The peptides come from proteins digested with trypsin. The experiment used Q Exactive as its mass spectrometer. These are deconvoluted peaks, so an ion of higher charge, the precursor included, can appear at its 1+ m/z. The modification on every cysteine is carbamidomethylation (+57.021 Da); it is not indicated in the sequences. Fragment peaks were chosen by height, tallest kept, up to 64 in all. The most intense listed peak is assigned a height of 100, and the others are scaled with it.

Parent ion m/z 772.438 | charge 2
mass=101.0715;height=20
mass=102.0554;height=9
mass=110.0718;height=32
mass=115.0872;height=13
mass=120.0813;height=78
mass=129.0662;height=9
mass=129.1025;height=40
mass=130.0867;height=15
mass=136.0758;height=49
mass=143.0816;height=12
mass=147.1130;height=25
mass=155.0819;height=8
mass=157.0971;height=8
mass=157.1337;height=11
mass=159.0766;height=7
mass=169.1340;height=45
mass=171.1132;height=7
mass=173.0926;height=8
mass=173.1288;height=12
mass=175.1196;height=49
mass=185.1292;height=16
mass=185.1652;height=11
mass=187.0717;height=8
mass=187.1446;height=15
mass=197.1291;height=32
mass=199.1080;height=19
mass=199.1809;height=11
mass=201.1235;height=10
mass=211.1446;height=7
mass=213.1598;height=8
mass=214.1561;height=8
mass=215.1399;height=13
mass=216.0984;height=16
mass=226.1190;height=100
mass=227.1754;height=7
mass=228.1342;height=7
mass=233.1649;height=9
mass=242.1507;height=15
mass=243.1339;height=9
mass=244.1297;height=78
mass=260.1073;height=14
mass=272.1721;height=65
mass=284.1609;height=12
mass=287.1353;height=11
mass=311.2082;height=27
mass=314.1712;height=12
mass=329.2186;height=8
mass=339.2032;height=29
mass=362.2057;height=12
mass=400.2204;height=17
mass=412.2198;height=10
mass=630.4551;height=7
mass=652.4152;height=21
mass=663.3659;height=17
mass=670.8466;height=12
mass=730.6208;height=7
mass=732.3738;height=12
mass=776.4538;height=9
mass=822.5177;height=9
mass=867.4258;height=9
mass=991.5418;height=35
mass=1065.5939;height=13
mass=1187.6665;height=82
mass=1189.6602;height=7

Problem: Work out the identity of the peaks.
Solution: y1 +K at 147.1130; y4 +AGS at 362.2057; y7 +STI at 663.3659; y8 +I at 776.4538; y10 +SQ at 991.5418; y12 +PV at 1187.6665; b2 +AA at 143.0816; b3 +T at 244.1297; y1-H2O at 129.1025; y1-NH3 at 130.0867; b3-H2O at 226.1190; b4-H2O at 339.2032; a2 at 115.0872; internal AGS at 216.0984; internal IAG at 242.1507; internal PVS at 284.1609; internal PVSQ at 412.2198; imm(Q) at 101.0715

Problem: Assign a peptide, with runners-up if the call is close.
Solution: AATIPVSQISTIAGSK
Confidence in the match: 99%

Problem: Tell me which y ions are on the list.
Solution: y1, y4, y7, y8, y10 and y12.

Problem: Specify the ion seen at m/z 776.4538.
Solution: Ion: y8. m/z: 776.4538. Corresponds to the last 8 residues (ISTIAGSK), charge 1+.

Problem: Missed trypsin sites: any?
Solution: The peptide contains none.

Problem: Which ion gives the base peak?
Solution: The peak at m/z 226.1190 is b3-H2O: the first 3 residues (AAT), charge 1+ after loss of water.